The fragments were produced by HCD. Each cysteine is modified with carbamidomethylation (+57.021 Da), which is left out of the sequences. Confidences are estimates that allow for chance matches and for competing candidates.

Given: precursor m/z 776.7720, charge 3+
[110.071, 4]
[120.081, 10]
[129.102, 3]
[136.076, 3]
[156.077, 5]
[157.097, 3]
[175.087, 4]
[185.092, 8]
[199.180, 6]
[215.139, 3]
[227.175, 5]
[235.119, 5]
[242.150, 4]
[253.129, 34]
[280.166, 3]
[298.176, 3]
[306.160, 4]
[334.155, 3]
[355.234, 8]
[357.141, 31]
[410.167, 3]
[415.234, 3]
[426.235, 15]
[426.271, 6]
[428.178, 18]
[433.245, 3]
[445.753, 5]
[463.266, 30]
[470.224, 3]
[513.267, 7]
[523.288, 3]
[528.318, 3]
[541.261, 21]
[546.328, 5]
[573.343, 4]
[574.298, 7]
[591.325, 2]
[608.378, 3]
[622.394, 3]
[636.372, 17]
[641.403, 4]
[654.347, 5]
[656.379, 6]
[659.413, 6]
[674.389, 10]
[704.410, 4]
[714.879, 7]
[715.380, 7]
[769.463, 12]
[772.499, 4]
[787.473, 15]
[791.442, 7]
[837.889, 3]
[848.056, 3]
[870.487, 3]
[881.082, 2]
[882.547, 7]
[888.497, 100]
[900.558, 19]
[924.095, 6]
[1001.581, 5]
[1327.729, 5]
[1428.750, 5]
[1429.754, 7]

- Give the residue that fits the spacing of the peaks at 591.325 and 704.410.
  The observed gap, 113.085, agrees with the residue mass of leucine or isoleucine (L/I), 113.084.

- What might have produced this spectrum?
  LLQAFTLLPSGDALPSLQPLPH
ID confidence: 0.99
Alternatives: none found

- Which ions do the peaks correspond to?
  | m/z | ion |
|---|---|
| 156.077 | y1 |
| 253.129 | y2 |
| 463.266 | y4 |
| 591.325 | y5 |
| 704.410 | y6 |
| 791.442 | y7 |
| 888.497 | y8 |
| 1001.581 | y9 |
| 1428.750 | y14 |
| 714.879 | y14++ |
| 227.175 | b2 |
| 355.234 | b3 |
| 426.271 | b4 |
| 573.343 | b5 |
| 674.389 | b6 |
| 787.473 | b7 |
| 900.558 | b8 |
| 1327.729 | b13 |
| 235.119 | y2-H2O |
| 574.298 | y5-NH3 |
| 870.487 | y8-H2O |
| 656.379 | b6-H2O |
| 769.463 | b7-H2O |
| 882.547 | b8-H2O |
| 199.180 | a2 |
| 157.097 | int(PS-CO) |
| 185.092 | int(PS) |
| 215.139 | int(TL) |
| 242.150 | int(LQ) |
| 280.166 | int(LPS-H2O) |
| 298.176 | int(LPS) |
| 357.141 | int(PSGD) |
| 426.235 | int(PSLQ) |
| 428.178 | int(PSGDA) |
| 433.245 | int(AFTL) |
| 523.288 | int(PSLQP) |
| 541.261 | int(PSGDAL) |
| 636.372 | int(PSLQPL) |
| 110.071 | immonium H |
| 120.081 | immonium F |
| 715.380 | y14++ iso1 |
| 1429.754 | y14 iso1 |

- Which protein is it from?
  Steroid 21-hydroxylase (CYP21A2, P08686), residues 446 to 467.

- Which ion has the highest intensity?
  At m/z 888.497: y8, corresponding to the last 8 residues (PSLQPLPH), charge 1+.

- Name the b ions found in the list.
  b2, b3, b4, b5, b6, b7, b8 and b13.